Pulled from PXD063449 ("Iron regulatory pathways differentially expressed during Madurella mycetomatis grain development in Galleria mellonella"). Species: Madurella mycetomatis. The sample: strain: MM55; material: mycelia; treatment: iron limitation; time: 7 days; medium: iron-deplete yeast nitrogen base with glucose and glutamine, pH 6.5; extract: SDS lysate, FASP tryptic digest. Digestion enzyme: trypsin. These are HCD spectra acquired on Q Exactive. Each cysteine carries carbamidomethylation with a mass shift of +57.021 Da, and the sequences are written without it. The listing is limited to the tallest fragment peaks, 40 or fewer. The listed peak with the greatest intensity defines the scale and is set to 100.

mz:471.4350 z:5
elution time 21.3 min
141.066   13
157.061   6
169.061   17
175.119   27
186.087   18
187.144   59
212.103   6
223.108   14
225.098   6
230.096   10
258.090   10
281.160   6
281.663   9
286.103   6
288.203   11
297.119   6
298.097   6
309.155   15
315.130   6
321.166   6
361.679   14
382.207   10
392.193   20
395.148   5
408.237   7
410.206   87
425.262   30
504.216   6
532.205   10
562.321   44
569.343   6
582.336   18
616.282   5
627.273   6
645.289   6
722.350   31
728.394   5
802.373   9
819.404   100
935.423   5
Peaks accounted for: 175.119 = y(1) +R, 288.203 = y(2) +I, 425.262 = y(3) +H, 562.321 = y(4) +H, 281.663 = y(4)²⁺, 722.350 = y(5) +C, 361.679 = y(5)²⁺, 819.404 = y(6) +P, 410.206 = y(6)²⁺, 186.087 = b(2) +AN, 408.237 = y(3)-NH3, 802.373 = y(6)-NH3, 169.061 = b(2)-NH3, 212.103 = internal PN, 225.098 = internal SH, 230.096 = internal PC-CO, 258.090 = internal PC, 298.097 = internal CH, 309.155 = internal PPN, 395.148 = internal PCH, 532.205 = internal PCHH, 645.289 = internal PCHHI
Ranking:
1. ANSSEVSHPPNTVTIPCHHIR - high
Molecular formula: C99H157N33O32S
Calculated monoisotopic mass: 2352.1393 Da
Precursor mass error: -0.3 ppm
Intensity explained: 70%
Organism: Madurella mycetomatis
Stretches of unproven order: A1-N2, S3-I15